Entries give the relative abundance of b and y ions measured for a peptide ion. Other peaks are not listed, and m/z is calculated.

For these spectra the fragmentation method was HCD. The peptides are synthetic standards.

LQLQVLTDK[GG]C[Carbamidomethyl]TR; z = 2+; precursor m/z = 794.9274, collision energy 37
productMz=175.119 intensity=14 ann=y1
productMz=242.150 intensity=100 ann=b2
productMz=276.167 intensity=6 ann=y2
productMz=355.234 intensity=13 ann=b3
productMz=436.197 intensity=8 ann=y3
productMz=678.335 intensity=43 ann=y4
productMz=793.362 intensity=17 ann=y5
productMz=894.410 intensity=37 ann=y6
productMz=1007.494 intensity=71 ann=y7
productMz=1106.562 intensity=53 ann=y8
productMz=1234.621 intensity=30 ann=y9
productMz=1347.705 intensity=33 ann=y10

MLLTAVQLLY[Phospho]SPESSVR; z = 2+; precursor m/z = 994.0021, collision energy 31
productMz=175.119 intensity=14 ann=y1
productMz=245.132 intensity=37 ann=b2
productMz=274.187 intensity=3 ann=y2
productMz=358.216 intensity=13 ann=b3
productMz=361.219 intensity=9 ann=y3
productMz=448.251 intensity=24 ann=y4
productMz=459.264 intensity=11 ann=b4
productMz=530.301 intensity=23 ann=b5
productMz=629.369 intensity=12 ann=b6
productMz=674.347 intensity=38 ann=y6
productMz=757.428 intensity=13 ann=b7
productMz=761.379 intensity=62 ann=y7
productMz=870.512 intensity=12 ann=b8
productMz=1004.408 intensity=91 ann=y8
productMz=1117.493 intensity=100 ann=y9
productMz=1230.577 intensity=78 ann=y10
productMz=1358.635 intensity=11 ann=y11
productMz=1457.704 intensity=37 ann=y12
productMz=1528.741 intensity=20 ann=y13
productMz=1629.788 intensity=5 ann=y14

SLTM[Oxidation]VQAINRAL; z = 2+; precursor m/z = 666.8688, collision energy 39
productMz=132.102 intensity=2 ann=y1
productMz=201.123 intensity=43 ann=b2
productMz=203.139 intensity=2 ann=y2
productMz=302.171 intensity=25 ann=b3
productMz=359.240 intensity=13 ann=y3
productMz=449.206 intensity=10 ann=b4
productMz=473.283 intensity=45 ann=y4
productMz=548.275 intensity=4 ann=b5
productMz=586.367 intensity=39 ann=y5
productMz=657.404 intensity=79 ann=y6
productMz=785.463 intensity=100 ann=y7
productMz=884.531 intensity=70 ann=y8
productMz=1031.567 intensity=7 ann=y9
productMz=1132.614 intensity=5 ann=y10

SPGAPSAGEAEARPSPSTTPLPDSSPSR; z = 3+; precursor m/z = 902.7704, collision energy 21
productMz=313.151 intensity=55 ann=b4
productMz=876.947 intensity=9 ann=y17²⁺
productMz=1070.019 intensity=9 ann=y21²⁺
productMz=1197.580 intensity=100 ann=y24²⁺

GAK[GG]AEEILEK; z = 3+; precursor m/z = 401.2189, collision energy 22
productMz=129.066 intensity=8 ann=b2
productMz=147.113 intensity=16 ann=y1
productMz=186.106 intensity=4 ann=b3²⁺
productMz=251.665 intensity=4 ann=y4²⁺
productMz=276.155 intensity=13 ann=y2
productMz=286.145 intensity=5 ann=b5²⁺
productMz=316.187 intensity=3 ann=y5²⁺
productMz=371.204 intensity=14 ann=b3
productMz=389.239 intensity=44 ann=y3
productMz=416.227 intensity=4 ann=y7²⁺
productMz=442.241 intensity=5 ann=b4
productMz=502.324 intensity=35 ann=y4
productMz=537.295 intensity=16 ann=y8²⁺
productMz=571.283 intensity=7 ann=b5
productMz=572.814 intensity=4 ann=y9²⁺
productMz=631.366 intensity=100 ann=y5
productMz=700.326 intensity=25 ann=b6
productMz=760.409 intensity=13 ann=y6
productMz=813.410 intensity=4 ann=b7
productMz=831.446 intensity=8 ann=y7

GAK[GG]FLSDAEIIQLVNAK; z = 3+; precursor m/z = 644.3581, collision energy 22
productMz=147.113 intensity=4 ann=y1
productMz=218.150 intensity=7 ann=y2
productMz=332.193 intensity=36 ann=y3
productMz=336.706 intensity=9 ann=y6²⁺
productMz=371.204 intensity=10 ann=b3
productMz=393.248 intensity=32 ann=y7²⁺
productMz=417.211 intensity=2 ann=b7²⁺
productMz=431.261 intensity=46 ann=y4
productMz=449.790 intensity=14 ann=y8²⁺
productMz=452.730 intensity=7 ann=b8²⁺
productMz=514.311 intensity=3 ann=y9²⁺
productMz=517.251 intensity=27 ann=b9²⁺
productMz=518.272 intensity=7 ann=b4
productMz=544.345 intensity=46 ann=y5
productMz=549.830 intensity=1 ann=y10²⁺
productMz=573.793 intensity=37 ann=b10²⁺
productMz=630.335 intensity=21 ann=b11²⁺
productMz=631.356 intensity=17 ann=b5
productMz=650.859 intensity=3 ann=y12²⁺
productMz=672.404 intensity=100 ann=y6
productMz=694.364 intensity=27 ann=b12²⁺
productMz=707.401 intensity=2 ann=y13²⁺
productMz=718.388 intensity=7 ann=b6
productMz=750.906 intensity=23 ann=b13²⁺
productMz=780.935 intensity=3 ann=y14²⁺
productMz=785.488 intensity=85 ann=y7
productMz=800.441 intensity=8 ann=b14²⁺
productMz=833.415 intensity=7 ann=b7
productMz=857.462 intensity=2 ann=b15²⁺
productMz=892.981 intensity=3 ann=b16²⁺
productMz=898.572 intensity=22 ann=y8
productMz=902.004 intensity=3 ann=y15²⁺
productMz=904.452 intensity=13 ann=b8
productMz=1027.615 intensity=7 ann=y9
productMz=1033.495 intensity=69 ann=b9
productMz=1098.652 intensity=1 ann=y10
productMz=1146.579 intensity=54 ann=b10
productMz=1259.663 intensity=9 ann=b11
productMz=1387.722 intensity=2 ann=b12

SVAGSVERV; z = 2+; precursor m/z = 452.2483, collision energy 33
productMz=187.108 intensity=33 ann=b2
productMz=258.145 intensity=3 ann=b3
productMz=274.187 intensity=5 ann=y2
productMz=315.166 intensity=1 ann=b4
productMz=403.230 intensity=7 ann=y3
productMz=502.298 intensity=6 ann=y4
productMz=589.330 intensity=9 ann=y5
productMz=646.352 intensity=35 ann=y6
productMz=717.389 intensity=100 ann=y7

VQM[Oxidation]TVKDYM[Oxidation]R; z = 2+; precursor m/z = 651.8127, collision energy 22
productMz=175.119 intensity=12 ann=y1
productMz=228.134 intensity=62 ann=b2
productMz=476.217 intensity=25 ann=b4
productMz=485.218 intensity=88 ann=y3
productMz=538.249 intensity=100 ann=y8²⁺
productMz=575.286 intensity=38 ann=b5
productMz=600.245 intensity=62 ann=y4
productMz=602.278 intensity=88 ann=y9²⁺
productMz=728.340 intensity=88 ann=y5
productMz=818.408 intensity=100 ann=b7
productMz=827.408 intensity=25 ann=y6
productMz=928.456 intensity=50 ann=y7
productMz=1075.491 intensity=75 ann=y8

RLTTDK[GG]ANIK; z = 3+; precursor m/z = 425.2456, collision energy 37
productMz=147.113 intensity=96 ann=y1
productMz=186.124 intensity=14 ann=b3²⁺
productMz=260.197 intensity=39 ann=y2
productMz=270.192 intensity=33 ann=b2
productMz=371.240 intensity=41 ann=b3
productMz=374.240 intensity=32 ann=y3
productMz=445.277 intensity=100 ann=y4
productMz=472.288 intensity=20 ann=b4
productMz=587.315 intensity=96 ann=b5

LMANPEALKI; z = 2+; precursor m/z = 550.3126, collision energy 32
productMz=132.102 intensity=12 ann=y1
productMz=245.132 intensity=66 ann=b2
productMz=260.197 intensity=37 ann=y2
productMz=316.169 intensity=16 ann=b3
productMz=335.710 intensity=12 ann=y6²⁺
productMz=373.281 intensity=10 ann=y3
productMz=430.212 intensity=5 ann=b4
productMz=444.318 intensity=16 ann=y4
productMz=484.765 intensity=2 ann=b9²⁺
productMz=493.771 intensity=2 ann=y9²⁺
productMz=573.361 intensity=4 ann=y5
productMz=656.307 intensity=1 ann=b6
productMz=670.413 intensity=83 ann=y6
productMz=727.344 intensity=8 ann=b7
productMz=784.456 intensity=26 ann=y7
productMz=855.493 intensity=100 ann=y8
productMz=968.523 intensity=4 ann=b9
productMz=986.534 intensity=34 ann=y9

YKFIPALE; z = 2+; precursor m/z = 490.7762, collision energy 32
productMz=148.060 intensity=100 ann=y1
productMz=261.145 intensity=49 ann=y2
productMz=292.166 intensity=22 ann=b2
productMz=325.189 intensity=17 ann=b5²⁺
productMz=360.708 intensity=2 ann=b6²⁺
productMz=417.250 intensity=46 ann=b7²⁺
productMz=429.234 intensity=49 ann=y4
productMz=439.234 intensity=27 ann=b3
productMz=552.318 intensity=30 ann=b4
productMz=720.408 intensity=66 ann=b6
productMz=817.482 intensity=2 ann=y7
productMz=833.492 intensity=9 ann=b7

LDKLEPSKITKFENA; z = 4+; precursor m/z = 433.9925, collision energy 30
productMz=204.098 intensity=21 ann=y2
productMz=229.118 intensity=25 ann=b2
productMz=300.174 intensity=21 ann=b5²⁺
productMz=333.140 intensity=4 ann=y3
productMz=342.206 intensity=2 ann=b9³⁺
productMz=348.700 intensity=6 ann=b6²⁺
productMz=357.213 intensity=49 ann=b3
productMz=378.877 intensity=3 ann=y10³⁺
productMz=392.216 intensity=4 ann=b7²⁺
productMz=411.721 intensity=4 ann=y7²⁺
productMz=456.263 intensity=15 ann=b8²⁺
productMz=467.610 intensity=5 ann=b12³⁺
productMz=470.297 intensity=34 ann=b4
productMz=475.769 intensity=9 ann=y8²⁺
productMz=480.209 intensity=7 ann=y4
productMz=502.284 intensity=25 ann=y13³⁺
productMz=510.624 intensity=16 ann=b13³⁺
productMz=512.805 intensity=9 ann=b9²⁺
productMz=519.285 intensity=24 ann=y9²⁺
productMz=540.626 intensity=78 ann=y14³⁺
productMz=548.638 intensity=11 ann=b14³⁺
productMz=563.329 intensity=18 ann=b10²⁺
productMz=567.811 intensity=100 ann=y10²⁺
productMz=599.340 intensity=71 ann=b5
productMz=608.304 intensity=15 ann=y5
productMz=627.377 intensity=6 ann=b11²⁺
productMz=632.333 intensity=9 ann=y11²⁺
productMz=688.875 intensity=32 ann=y12²⁺
productMz=709.352 intensity=60 ann=y6
productMz=765.432 intensity=11 ann=b13²⁺
productMz=783.425 intensity=10 ann=b7
productMz=822.436 intensity=25 ann=y7
productMz=911.520 intensity=9 ann=b8
productMz=950.531 intensity=7 ann=y8
productMz=1037.563 intensity=6 ann=y9
productMz=1134.615 intensity=4 ann=y10

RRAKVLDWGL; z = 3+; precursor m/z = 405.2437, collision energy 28
productMz=132.102 intensity=29 ann=y1
productMz=189.123 intensity=20 ann=y2
productMz=362.751 intensity=4 ann=b6²⁺
productMz=420.264 intensity=68 ann=b7²⁺
productMz=513.304 intensity=35 ann=b8²⁺
productMz=541.815 intensity=100 ann=b9²⁺